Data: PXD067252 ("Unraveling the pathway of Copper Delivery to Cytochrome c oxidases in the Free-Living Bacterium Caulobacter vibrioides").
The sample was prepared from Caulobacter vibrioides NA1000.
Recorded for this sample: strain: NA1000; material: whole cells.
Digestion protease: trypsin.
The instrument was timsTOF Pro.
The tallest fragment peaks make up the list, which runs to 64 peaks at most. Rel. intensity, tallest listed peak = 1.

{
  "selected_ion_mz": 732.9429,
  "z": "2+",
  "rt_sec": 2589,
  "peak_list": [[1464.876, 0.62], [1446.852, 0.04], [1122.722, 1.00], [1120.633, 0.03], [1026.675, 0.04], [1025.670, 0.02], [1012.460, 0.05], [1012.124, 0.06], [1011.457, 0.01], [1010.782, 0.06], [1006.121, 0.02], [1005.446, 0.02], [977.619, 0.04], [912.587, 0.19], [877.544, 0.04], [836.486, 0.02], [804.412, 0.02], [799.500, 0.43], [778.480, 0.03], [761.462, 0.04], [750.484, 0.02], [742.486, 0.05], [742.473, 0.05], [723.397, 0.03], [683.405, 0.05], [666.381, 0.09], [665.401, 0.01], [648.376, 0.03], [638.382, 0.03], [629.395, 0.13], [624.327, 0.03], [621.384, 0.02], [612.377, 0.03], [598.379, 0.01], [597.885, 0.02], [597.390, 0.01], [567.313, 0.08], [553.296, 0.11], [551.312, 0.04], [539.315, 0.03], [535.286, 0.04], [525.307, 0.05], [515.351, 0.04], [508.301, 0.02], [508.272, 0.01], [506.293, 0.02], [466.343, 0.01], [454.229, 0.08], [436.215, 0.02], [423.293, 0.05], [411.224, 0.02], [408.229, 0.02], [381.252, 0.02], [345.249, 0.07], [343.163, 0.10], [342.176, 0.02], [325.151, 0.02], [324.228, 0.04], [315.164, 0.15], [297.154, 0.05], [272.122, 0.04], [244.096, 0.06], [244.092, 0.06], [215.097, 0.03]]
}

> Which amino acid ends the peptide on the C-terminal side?
That is lysine (K).

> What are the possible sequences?
VN[Deamidated]GAPLLGLNGIVVK [98%]

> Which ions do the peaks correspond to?
345.25 = y(3), 515.35 = y(5), 629.40 = y(6), 742.49 = y(7), 799.50 = y(8), 912.59 = y(9), 1025.67 = y(10), 1122.72 = y(11), 597.39 = y(12)(2+), 683.41 = y(14)(2+), 272.12 = b(3), 343.16 = b(4), 553.30 = b(6), 666.38 = b(7), 723.40 = b(8), 836.49 = b(9), 1120.63 = b(12), 612.38 = y(6)-NH3, 325.15 = b(4)-H2O, 535.29 = b(6)-H2O, 648.38 = b(7)-H2O, 315.16 = a(4), 638.38 = a(7), 1464.88 = p, 244.09 = int. N[Deamidated]GA, 324.23 = int. PLL, 342.18 = int. GLNG

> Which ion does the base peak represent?
The peak at m/z 1122.722 is assigned to y(11), which represents the last 11 residues (PLLGLNGIVVK), charge 1+.

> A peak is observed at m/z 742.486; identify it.
Assignment for m/z 742.486: y(7), i.e. the last 7 residues (LNGIVVK), charge 1+.

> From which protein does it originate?
Phosphate acyltransferase (plsX, Q9A8I5), residues 286 to 300.